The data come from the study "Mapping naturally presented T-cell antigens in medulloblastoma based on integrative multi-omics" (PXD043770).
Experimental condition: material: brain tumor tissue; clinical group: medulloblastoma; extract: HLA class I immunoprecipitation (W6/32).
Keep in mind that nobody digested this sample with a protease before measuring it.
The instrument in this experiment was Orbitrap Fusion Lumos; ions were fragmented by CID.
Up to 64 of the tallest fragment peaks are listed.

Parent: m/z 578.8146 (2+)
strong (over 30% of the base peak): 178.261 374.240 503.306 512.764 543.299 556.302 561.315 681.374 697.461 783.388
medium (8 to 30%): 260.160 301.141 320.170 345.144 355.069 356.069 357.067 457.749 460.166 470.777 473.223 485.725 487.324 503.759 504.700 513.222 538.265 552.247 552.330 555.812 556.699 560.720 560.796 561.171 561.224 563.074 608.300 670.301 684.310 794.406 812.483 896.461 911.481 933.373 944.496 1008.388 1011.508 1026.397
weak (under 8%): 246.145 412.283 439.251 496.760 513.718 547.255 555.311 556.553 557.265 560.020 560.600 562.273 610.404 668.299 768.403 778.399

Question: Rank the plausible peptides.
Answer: SEQDPLLKNL, very strong, 99%

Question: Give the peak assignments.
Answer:
246.145: y2
374.240: y3
487.324: y4
697.461: y6
812.483: y7
470.777: y8 2+
345.144: b3
460.166: b4
670.301: b6
783.388: b7
911.481: b8